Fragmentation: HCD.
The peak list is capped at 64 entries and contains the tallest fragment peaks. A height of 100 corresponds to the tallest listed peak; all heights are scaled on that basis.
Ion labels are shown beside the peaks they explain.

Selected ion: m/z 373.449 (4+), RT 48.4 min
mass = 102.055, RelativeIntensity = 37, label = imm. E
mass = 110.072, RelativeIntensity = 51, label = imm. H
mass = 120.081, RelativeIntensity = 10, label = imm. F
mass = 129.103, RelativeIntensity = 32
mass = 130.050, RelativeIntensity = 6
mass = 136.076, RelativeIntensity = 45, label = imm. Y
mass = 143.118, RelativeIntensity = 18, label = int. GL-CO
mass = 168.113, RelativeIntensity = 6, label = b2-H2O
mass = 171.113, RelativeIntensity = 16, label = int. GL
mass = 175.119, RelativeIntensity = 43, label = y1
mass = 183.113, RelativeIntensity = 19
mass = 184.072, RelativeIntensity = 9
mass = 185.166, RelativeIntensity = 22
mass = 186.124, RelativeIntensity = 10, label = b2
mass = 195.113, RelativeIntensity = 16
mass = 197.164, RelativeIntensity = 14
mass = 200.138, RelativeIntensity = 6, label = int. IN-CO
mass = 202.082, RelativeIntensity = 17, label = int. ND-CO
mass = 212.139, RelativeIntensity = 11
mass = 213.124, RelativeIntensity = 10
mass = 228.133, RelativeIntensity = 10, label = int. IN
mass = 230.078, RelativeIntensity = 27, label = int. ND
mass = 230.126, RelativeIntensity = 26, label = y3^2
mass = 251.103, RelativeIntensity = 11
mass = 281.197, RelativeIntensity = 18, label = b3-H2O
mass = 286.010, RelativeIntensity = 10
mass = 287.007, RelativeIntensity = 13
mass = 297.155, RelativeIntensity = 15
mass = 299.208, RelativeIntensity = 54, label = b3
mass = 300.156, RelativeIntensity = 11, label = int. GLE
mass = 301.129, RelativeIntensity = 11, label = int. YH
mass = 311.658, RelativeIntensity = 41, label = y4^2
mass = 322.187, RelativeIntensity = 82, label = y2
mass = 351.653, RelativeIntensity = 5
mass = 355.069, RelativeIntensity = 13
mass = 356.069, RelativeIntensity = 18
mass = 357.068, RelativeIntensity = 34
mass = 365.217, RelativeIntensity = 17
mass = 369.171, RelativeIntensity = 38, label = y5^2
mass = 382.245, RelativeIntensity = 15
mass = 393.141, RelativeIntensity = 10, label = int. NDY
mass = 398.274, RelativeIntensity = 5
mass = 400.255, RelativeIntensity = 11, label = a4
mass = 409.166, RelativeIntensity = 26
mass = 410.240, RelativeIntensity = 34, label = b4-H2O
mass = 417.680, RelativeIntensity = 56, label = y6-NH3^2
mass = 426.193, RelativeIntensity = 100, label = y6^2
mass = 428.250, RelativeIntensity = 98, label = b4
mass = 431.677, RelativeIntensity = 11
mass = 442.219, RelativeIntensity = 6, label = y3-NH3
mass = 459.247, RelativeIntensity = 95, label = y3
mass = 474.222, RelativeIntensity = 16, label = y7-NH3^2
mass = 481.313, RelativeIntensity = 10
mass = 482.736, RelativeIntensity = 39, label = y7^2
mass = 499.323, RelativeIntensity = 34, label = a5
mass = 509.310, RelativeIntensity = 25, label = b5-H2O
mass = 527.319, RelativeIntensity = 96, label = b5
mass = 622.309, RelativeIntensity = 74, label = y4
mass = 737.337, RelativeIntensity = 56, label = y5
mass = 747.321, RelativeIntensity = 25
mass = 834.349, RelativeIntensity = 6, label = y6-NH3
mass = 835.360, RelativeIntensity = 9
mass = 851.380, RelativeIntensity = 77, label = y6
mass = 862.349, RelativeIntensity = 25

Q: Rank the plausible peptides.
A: KGLEVINDYHFR (confidence 0.99)